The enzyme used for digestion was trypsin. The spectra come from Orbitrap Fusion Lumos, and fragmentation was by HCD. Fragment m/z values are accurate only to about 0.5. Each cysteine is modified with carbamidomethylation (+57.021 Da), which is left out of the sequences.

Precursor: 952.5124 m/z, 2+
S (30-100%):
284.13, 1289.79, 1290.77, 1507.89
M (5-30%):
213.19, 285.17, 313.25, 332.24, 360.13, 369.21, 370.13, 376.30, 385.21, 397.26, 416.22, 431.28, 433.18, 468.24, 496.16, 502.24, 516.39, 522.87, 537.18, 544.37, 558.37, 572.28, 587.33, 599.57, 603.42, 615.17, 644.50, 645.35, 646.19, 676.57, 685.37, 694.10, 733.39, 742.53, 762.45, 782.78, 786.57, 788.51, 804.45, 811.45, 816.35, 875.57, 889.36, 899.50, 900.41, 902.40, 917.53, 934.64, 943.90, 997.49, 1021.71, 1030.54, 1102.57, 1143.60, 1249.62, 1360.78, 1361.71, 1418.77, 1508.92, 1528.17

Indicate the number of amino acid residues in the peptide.
18 residues.

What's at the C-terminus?
K, that is, lysine.

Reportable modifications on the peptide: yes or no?
No modification to report.

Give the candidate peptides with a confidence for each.
* PDAIFAPGNFTESALIIK - secure

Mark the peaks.
213.19 b_2, 284.13 b_3, 369.21 a_4, 397.26 b_4, 516.39 a_5, 544.37 b_5, 587.33 a_6, 644.50 y_6, 1021.71 y_9, 1030.54 b_10, 1289.79 y_12, 1290.77 y_12+i, 1360.78 y_13, 1361.71 y_13+i, 1418.77 b_14, 1507.89 y_14, 1508.92 y_14+i

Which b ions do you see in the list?
b2, b3, b4, b5, b10 and b14.